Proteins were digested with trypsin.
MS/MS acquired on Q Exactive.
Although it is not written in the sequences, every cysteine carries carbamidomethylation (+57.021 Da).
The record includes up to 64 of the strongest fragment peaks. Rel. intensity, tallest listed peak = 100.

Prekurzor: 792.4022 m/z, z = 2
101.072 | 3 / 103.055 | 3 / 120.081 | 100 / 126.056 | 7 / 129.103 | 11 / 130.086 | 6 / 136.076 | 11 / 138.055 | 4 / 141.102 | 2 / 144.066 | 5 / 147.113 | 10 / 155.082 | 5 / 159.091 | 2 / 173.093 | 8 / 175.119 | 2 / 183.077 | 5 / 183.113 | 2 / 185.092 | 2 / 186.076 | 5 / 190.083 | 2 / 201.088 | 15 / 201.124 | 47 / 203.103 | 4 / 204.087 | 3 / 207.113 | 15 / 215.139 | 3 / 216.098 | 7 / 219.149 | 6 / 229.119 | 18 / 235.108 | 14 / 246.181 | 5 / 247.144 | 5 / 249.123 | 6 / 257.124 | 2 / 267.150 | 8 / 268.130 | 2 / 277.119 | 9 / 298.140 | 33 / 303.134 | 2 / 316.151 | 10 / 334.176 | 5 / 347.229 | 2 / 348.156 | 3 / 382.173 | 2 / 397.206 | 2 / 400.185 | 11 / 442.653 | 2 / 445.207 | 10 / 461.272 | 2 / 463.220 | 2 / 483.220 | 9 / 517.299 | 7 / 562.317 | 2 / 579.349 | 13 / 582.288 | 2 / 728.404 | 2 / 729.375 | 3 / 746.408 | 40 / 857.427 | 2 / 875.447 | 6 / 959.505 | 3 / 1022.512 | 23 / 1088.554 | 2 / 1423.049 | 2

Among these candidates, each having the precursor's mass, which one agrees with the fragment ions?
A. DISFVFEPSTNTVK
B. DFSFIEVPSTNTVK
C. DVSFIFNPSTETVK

The answer is A, DISFVFEPSTNTVK.

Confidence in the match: 0.99
Fragment annotation:
120.081 → immonium F
201.124 → a2
746.408 → y7
298.140 → b3-H2O
1022.512 → y9
229.119 → b2
207.113 → int SF-CO
235.108 → int SF
129.103 → y1-H2O
400.185 → int PSTN
316.151 → b3
445.207 → b4-H2O
147.113 → y1
277.119 → int FE
216.098 → int TN
219.149 → int FV-CO
875.447 → y8
130.086 → y1-NH3
249.123 → int FE-CO
247.144 → int FV
246.181 → y2
334.176 → int SFV
729.375 → y7-NH3
728.404 → y7-H2O
463.220 → b4
857.427 → y8-H2O
347.229 → y3
185.092 → int PS
562.317 → y5
461.272 → y4